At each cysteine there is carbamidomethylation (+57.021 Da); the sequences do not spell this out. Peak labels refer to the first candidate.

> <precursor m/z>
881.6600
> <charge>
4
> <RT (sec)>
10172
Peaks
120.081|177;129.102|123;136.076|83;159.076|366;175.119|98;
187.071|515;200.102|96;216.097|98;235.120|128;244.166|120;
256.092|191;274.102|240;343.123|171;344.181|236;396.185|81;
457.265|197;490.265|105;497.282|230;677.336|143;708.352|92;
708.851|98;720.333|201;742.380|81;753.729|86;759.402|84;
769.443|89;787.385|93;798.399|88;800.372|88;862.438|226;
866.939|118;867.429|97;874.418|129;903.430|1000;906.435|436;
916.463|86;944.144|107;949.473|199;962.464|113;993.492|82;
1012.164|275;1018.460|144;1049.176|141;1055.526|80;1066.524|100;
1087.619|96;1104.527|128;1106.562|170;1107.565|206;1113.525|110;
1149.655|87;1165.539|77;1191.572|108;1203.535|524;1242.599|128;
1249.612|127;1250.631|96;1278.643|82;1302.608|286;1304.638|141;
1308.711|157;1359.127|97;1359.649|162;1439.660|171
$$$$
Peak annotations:
b9: 903.430
y10: 1203.535
b2: 187.071
a2: 159.076
y11: 1302.608
b3: 274.102
y12^2+: 720.333
b3-H2O: 256.092
imm F: 120.081
y12: 1439.660
b4-H2O: 343.123
b25^2+: 1359.649
y8: 1018.460
y5: 677.336
b24^3+: 874.418
y19^2+: 1104.527
internal PH: 235.120
y21^2+: 1242.599
y17^2+: 962.464
y1: 175.119
internal SQ: 216.097
y15-H2O^2+: 867.429
internal QA: 200.102
y25^3+: 993.492
Peptide: DASSQGFLPHFQ(+0.98)HFATQAIHVGQDPEQWTSR [tentative, 60%]; alternatively DASSQGFLPHFQHFATQAIHVGQDPEQWTSR isolated at M+1 [doubtful, 20%]; alternatively DASSQ(+0.98)GFLPHFQHFATQAIHVGQDPEQWTSR [doubtful, 15%]; alternatively DASSQGFLPHFQHFATQ(+0.98)AIHVGQDPEQWTSR [doubtful, 5%]
From protein: Cystathionine gamma-lyase (CTH, P32929) | Organism: Homo sapiens | Neutral mass: 3522.611 Da

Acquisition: In terms of species, the sample is from Homo sapiens. Sample details: run type: fraction series; strain: HEK293; material: cells; dose: 250 µg peptide; fraction: 05. Proteolytic enzyme: trypsin. MS2 fragmentation method: HCD.